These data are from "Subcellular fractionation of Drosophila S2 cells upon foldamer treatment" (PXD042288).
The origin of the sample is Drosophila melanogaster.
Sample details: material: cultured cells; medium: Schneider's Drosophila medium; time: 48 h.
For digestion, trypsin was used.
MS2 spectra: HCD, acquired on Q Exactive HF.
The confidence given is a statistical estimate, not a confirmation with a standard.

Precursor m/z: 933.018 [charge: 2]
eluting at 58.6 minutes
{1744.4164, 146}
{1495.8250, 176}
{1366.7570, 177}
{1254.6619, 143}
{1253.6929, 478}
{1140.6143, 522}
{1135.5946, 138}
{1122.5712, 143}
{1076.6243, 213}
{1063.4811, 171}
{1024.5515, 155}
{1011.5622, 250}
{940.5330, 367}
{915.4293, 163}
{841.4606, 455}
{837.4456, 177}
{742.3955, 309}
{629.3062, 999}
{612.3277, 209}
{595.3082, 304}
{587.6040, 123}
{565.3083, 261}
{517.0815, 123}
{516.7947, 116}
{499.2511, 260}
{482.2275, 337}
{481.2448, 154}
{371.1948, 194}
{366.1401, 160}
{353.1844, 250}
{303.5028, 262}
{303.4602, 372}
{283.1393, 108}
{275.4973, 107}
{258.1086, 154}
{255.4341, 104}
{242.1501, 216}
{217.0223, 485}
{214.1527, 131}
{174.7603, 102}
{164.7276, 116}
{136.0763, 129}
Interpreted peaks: a2 = 214.1527 | b2 = 242.1501 | QE internal = 258.1086 | b3-17 = 353.1844 | IQE internal = 371.1948 | b4-18 = 481.2448 | b4-17 = 482.2275 | b4 = 499.2511 | y5-64 = 565.3083 | b5-17 = 595.3082 | b5 = 612.3277 | y5 = 629.3062 | y6 = 742.3955 | b7-17 = 837.4456 | y7 = 841.4606 | y8 = 940.5330 | y9 = 1011.5622 | b9 = 1024.5515 | y10 = 1140.6143 | y11 = 1253.6929 | y12 = 1366.7570 | y13 = 1495.8250
Possible identities: {"QIQELIEAVVLPM(+15.99)THK": 0.99}
PTMs: oxidation on M13
Formula: C83H141N21O25S
Theoretical neutral mass: 1864.0128 Da
Bonds covered: 10 of 15
From protein: Tat-binding protein-1 (Rpt5, Q9XZC3)
Order taken from the database: Q1-I2, P12-K16